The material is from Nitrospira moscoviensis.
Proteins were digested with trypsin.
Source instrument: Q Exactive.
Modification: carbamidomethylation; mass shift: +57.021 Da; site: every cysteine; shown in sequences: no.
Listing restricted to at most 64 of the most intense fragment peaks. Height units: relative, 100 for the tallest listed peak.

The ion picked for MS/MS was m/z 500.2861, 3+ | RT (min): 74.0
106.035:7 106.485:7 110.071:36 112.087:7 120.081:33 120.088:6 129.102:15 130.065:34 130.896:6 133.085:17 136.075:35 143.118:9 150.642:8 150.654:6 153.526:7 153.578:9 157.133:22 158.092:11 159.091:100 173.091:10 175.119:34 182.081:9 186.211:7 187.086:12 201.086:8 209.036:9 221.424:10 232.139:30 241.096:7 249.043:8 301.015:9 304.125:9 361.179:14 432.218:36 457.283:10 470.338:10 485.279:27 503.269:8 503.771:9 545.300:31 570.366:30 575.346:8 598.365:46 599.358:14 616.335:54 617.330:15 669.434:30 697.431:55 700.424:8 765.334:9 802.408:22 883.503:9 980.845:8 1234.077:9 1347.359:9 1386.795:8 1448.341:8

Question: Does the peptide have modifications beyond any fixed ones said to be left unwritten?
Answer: The answer is no.

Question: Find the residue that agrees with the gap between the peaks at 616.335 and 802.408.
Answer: The spacing comes out at 186.073. That corresponds to tryptophan (W), residue mass 186.079.

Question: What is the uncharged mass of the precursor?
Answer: The neutral mass is 1497.836 Da, from (m/z − 1.00728) × 3.

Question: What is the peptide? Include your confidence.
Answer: RGASLIVWAIAEGR 0.99

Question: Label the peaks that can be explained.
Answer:
159.091,immonium W
697.431,b7+
616.335,y6+
598.365,b6+
432.218,y4+
175.119,y1+
545.300,y5+
232.139,y2+
669.434,a7+
570.366,a6+
485.279,b5+
802.408,y7+
361.179,y3+
158.092,y1-NH3+
457.283,a5+
173.091,int AE-CO
883.503,b8+
201.086,int AE
112.087,immonium R-NH3

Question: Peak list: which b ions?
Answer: b5, b6, b7 and b8.

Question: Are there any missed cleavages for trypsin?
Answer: Missed cleavage count: 1; located after R1.